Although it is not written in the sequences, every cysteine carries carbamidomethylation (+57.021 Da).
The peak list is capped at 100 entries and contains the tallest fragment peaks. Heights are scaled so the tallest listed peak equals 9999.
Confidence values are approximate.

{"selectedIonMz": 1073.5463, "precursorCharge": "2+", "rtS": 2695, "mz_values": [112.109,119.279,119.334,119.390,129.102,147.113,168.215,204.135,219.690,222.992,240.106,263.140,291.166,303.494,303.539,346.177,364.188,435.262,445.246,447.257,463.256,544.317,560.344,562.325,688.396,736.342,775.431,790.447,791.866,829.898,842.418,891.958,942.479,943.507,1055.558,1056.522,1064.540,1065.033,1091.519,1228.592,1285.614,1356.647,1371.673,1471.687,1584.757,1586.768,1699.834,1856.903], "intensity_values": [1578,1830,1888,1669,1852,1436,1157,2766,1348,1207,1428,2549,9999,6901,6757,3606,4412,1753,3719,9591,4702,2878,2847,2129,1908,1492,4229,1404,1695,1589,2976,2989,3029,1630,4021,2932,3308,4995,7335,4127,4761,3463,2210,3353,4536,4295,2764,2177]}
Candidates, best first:
#1 VYTVVLDAGHGGSDSGAIGVSGK (0.99)
Mods: none | Theoretical neutral mass: 2145.0702 Da | Precursor mass error: +3.6 ppm | Explained intensity: 77%
Interpreted peaks: y1-18 129.102; y1 147.113; y2 204.135; b2 263.140; y3 291.166; b3-18 346.177; b3 364.188; a4 435.262; b4-18 445.246; y5 447.257; b4 463.256; b5-18 544.317; y6 560.344; b5 562.325; y8 688.396; y17^2+ 736.342; y9 775.431; b7 790.447; y19^2+ 842.418; y20^2+ 891.958; y21^2+ 942.479; b10 1055.558; parent-18^2+ 1064.540; parent-17^2+ 1065.033; y13 1091.519; y14 1228.592; y15 1285.614; y16 1356.647; b14 1371.673; y17 1471.687; y18 1584.757; b17 1586.768; b18 1699.834

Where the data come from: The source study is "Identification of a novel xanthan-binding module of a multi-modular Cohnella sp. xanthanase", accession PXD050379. The sample originates from Cohnella sp. Sample details: strain: 56 VKM B-36720; genome: JAZDQE000000000; material: culture supernatant (secretome); extract: in-gel tryptic digest. The proteins were cleaved with trypsin. These are HCD spectra acquired on Q Exactive HF.